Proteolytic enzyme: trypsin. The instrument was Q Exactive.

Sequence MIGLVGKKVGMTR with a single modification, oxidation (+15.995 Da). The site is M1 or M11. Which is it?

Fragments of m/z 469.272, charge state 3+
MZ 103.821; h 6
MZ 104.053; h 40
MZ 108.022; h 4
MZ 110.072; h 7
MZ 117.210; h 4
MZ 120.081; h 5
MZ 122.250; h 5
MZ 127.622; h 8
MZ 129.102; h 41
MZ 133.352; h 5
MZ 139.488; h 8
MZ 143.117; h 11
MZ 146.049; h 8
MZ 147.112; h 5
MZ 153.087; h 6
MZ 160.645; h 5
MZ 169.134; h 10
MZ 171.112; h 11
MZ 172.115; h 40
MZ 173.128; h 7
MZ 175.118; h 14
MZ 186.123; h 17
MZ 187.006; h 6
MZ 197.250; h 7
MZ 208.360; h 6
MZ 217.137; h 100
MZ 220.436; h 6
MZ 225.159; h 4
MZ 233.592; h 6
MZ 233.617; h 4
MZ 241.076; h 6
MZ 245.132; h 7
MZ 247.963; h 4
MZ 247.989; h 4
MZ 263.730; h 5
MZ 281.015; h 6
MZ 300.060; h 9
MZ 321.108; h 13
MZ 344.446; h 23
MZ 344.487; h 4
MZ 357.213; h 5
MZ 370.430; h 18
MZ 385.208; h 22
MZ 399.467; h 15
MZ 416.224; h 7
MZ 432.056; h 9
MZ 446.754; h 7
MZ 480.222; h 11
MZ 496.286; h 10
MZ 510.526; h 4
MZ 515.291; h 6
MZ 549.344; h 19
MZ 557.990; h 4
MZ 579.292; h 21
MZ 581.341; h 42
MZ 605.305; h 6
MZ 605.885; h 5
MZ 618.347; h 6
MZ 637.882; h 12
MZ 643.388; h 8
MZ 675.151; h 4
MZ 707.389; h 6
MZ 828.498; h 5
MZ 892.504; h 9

The evidence from y5 at 579.292, y11 2+ at 581.341 and y12 2+ at 637.882 fits M11 and not M1. The site turns out to be M11: MIGLVGKKVGM(+15.99)TR.

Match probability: 0.99
Interpreted peaks: 217.137 (a2), 581.341 (y11 2+), 104.053 (immonium M), 579.292 (y5), 549.344 (y11-CH4SO 2+), 175.118 (y1), 637.882 (y12 2+), 480.222 (y4), 496.286 (y9 2+), 892.504 (y8), 643.388 (y6-CH4SO), 416.224 (y4-CH4SO), 446.754 (y8 2+), 245.132 (b2), 515.291 (y5-CH4SO), 707.389 (y6), 828.498 (y8-CH4SO), 605.885 (y12-CH4SO 2+)